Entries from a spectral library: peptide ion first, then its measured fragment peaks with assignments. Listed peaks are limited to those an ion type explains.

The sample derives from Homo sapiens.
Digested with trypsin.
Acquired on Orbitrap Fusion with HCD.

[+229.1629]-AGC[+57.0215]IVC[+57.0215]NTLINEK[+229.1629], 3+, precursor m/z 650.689
133.04 33 imm(C(cam))
198.09 10 NT-H2O internal
216.10 16 NT internal
230.17 44 cleaved tag
275.08 17 C[+57.0215]N internal
358.12 20 C[+57.0215]NT-H2O internal
376.13 9 C[+57.0215]NT internal
376.27 47 y1+
487.31 8 y2-H2O+
490.26 9 a3+
505.32 33 y2+
518.26 65 b3+
601.35 4 y3-H2O+
602.33 14 y3-NH3+
603.35 36 a4+
619.36 94 y3+
631.34 100 b4+
702.41 13 a5+
715.42 6 y4-NH3+
730.41 90 b5+
732.44 60 y4+
845.53 16 y5+
862.45 8 a6+
890.44 24 b6+
946.57 5 y6+
1004.48 20 b7+
1077.53 6 a8+
1087.52 15 b8-H2O+
1105.52 8 b8+
Confidence in the match: 99%

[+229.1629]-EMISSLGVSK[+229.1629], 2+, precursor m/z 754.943
230.17 100 cleaved tag
331.22 20 a1+
359.21 52 b1+
376.28 27 y1+
462.26 14 a2+
463.31 33 y2+
490.25 53 b2+
562.38 8 y3+
575.34 14 a3+
603.34 29 b3+
619.40 34 y4+
662.37 5 a4+
672.36 4 b4-H2O+
690.37 22 b4+
732.48 14 y5+
745.94 7 prec-H2O++
749.40 8 a5+
759.39 12 b5-H2O+
777.40 25 b5+
819.52 16 y6+
862.49 6 a6+
872.47 8 b6-H2O+
888.53 3 y7-H2O+
890.49 13 b6+
906.55 33 y7+
947.51 31 b7+
1018.58 6 a8+
1019.63 14 y8+
1046.57 16 b8+
1133.61 7 b9+
1150.67 14 y9+
Confidence in the match: 99%